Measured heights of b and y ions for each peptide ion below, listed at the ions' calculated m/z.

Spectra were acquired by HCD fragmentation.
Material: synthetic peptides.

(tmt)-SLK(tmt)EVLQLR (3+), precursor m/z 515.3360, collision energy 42
  175.119/939 "y1"
  288.203/100 "y2"
  317.202/200 "b1"
  394.276/210 "b3++"
  416.262/100 "y3"
  430.286/100 "b2"
  458.797/989 "b4++"
  508.331/999 "b5++"
  529.346/130 "y4"
  557.861/100 "y7++"
  564.873/559 "b6++"
  614.403/120 "y8++"
  628.414/200 "y5"
  628.903/330 "b7++"
  685.445/140 "b8++"
  757.457/80 "y6"
  916.587/20 "b4"
  1015.655/20 "b5"
  1128.739/10 "b6"

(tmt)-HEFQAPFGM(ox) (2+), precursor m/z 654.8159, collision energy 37
  166.053/290 "y1"
  223.075/320 "y2"
  367.229/200 "b1"
  370.143/120 "y3"
  386.203/330 "b4++"
  421.722/150 "b5++"
  467.196/280 "y4"
  470.248/30 "b6++"
  496.272/420 "b2"
  538.233/40 "y5"
  643.340/480 "b3"
  771.399/999 "b4"
  842.436/609 "b5"
  939.489/30 "b6"
  1143.578/20 "b8"

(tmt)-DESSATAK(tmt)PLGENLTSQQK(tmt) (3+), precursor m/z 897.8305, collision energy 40
  345.197/852 "b1"
  376.276/925 "y1"
  474.240/694 "b2"
  504.334/599 "y2"
  561.272/337 "b3"
  624.845/999 "b8++"
  632.393/347 "y3"
  648.304/452 "b4"
  673.372/116 "b9++"
  673.878/126 "y10++"
  719.425/526 "y4"
  729.914/242 "b10++"
  758.425/116 "b11++"
  820.389/410 "b6"
  820.473/400 "y5"
  822.946/179 "b12++"
  879.967/252 "b13++"
  891.426/526 "b7"
  901.033/74 "y12++"
  933.557/221 "y6"
  936.509/95 "b14++"
  987.075/53 "y14++"
  1030.549/95 "b16++"
  1047.600/242 "y7"
  1094.578/294 "b17++"
  1176.642/74 "y8"
  1233.664/337 "y9"
  1248.684/263 "b8"
  1346.748/74 "y10"
  1443.800/410 "y11"

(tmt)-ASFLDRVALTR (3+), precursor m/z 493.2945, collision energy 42
  175.119/999 "y1"
  276.167/160 "y2"
  301.207/220 "b1"
  358.232/769 "y6++"
  388.239/529 "b2"
  389.251/260 "y3"
  415.746/30 "y7++"
  460.288/589 "y4"
  472.288/30 "y8++"
  509.798/90 "b7++"
  535.308/589 "b3"
  545.316/260 "b8++"
  545.822/180 "y9++"
  559.356/340 "y5"
  589.338/80 "y10++"
  601.858/90 "b9++"
  648.392/150 "b4"
  652.382/80 "b10++"
  763.419/200 "b5"
  1018.588/10 "b7"

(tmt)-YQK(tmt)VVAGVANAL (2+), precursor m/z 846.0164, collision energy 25
  203.139/20 "y2"
  317.182/50 "y3"
  388.219/40 "y4"
  393.234/80 "b1"
  521.292/50 "b2"
  544.309/40 "y6"
  574.366/180 "b6++"
  602.876/260 "b7++"
  615.346/30 "y7"
  652.411/609 "b8++"
  687.929/579 "b9++"
  714.414/20 "y8"
  744.951/899 "b10++"
  780.469/999 "b11++"
  878.550/50 "b3"
  977.618/50 "b4"
  1076.687/100 "b5"
  1147.724/90 "b6"
  1170.741/30 "y10"
  1204.745/40 "b7"
  1303.814/50 "b8"
  1374.851/30 "b9"

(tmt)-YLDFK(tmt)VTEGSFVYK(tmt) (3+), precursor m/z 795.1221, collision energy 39
  376.276/739 "y1"
  393.234/569 "b1"
  506.318/240 "b2"
  539.339/769 "y2"
  563.339/460 "b5++"
  612.873/260 "b6++"
  621.345/999 "b3"
  638.407/260 "y3"
  663.397/130 "b7++"
  727.918/260 "b8++"
  756.429/150 "b9++"
  768.413/130 "b4"
  785.476/250 "y4"
  799.945/300 "b10++"
  808.477/50 "y10++"
  872.508/90 "y5"
  873.479/270 "b11++"
  882.011/330 "y11++"
  923.014/170 "b12++"
  929.529/290 "y6"
  939.524/100 "y12++"
  996.066/120 "y13++"
  1004.545/40 "b13++"
  1058.572/120 "y7"
  1125.671/60 "b5"
  1159.620/200 "y8"
  1224.739/40 "b6"
  1258.688/90 "y9"

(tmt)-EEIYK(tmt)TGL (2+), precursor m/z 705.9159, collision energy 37
  359.213/539 "b1"
  488.255/999 "b2"
  561.334/629 "b5++"
  601.339/619 "b3"
  611.858/290 "b6++"
  640.369/320 "b7++"
  647.429/360 "y4"
  764.403/450 "b4"
  810.492/470 "y5"
  923.576/240 "y6"
  1052.619/260 "y7"

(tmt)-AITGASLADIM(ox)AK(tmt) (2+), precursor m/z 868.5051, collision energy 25
  301.207/430 "b1"
  376.276/370 "y1"
  414.291/669 "b2"
  447.313/220 "y2"
  515.339/360 "b3"
  572.361/160 "b4"
  594.348/240 "y3"
  643.398/410 "b5"
  707.432/609 "y4"
  718.405/30 "y12++"
  730.430/210 "b6"
  822.459/260 "y5"
  843.514/320 "b7"
  893.496/290 "y6"
  914.551/280 "b8"
  1006.580/120 "y7"
  1029.578/999 "b9"
  1093.612/260 "y8"
  1142.662/200 "b10"
  1164.650/70 "y9"
  1221.671/250 "y10"
  1289.697/110 "b11"
  1322.719/400 "y11"
  1360.734/120 "b12"
  1435.803/190 "y12"

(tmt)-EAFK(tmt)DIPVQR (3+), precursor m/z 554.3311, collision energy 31
  175.119/270 "y1"
  303.178/20 "y2"
  359.213/40 "b1"
  402.246/10 "y3"
  430.250/30 "b2"
  467.792/40 "b4++"
  499.299/110 "y4"
  525.305/999 "b5++"
  542.837/30 "y7++"
  577.318/20 "b3"
  581.847/460 "b6++"
  612.383/450 "y5"
  616.372/50 "y8++"
  630.374/100 "b7++"
  651.890/150 "y9++"
  679.908/290 "b8++"
  727.410/20 "y6"
  743.937/280 "b9++"
  1049.603/20 "b5"

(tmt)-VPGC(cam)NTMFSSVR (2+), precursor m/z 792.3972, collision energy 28
  175.119/70 "y1"
  329.239/999 "b1"
  361.219/10 "y3"
  448.251/20 "y4"
  595.320/20 "y5"
  628.282/250 "y11++"
  726.360/10 "y6"
  757.386/10 "b5"
  858.434/20 "b6"
  941.451/20 "y8"
  989.475/30 "b7"
  1101.482/20 "y9"
  1136.543/20 "b8"
  1158.503/20 "y10"
  1223.575/10 "b9"
  1255.556/979 "y11"
  1310.607/10 "b10"
  1409.675/20 "b11"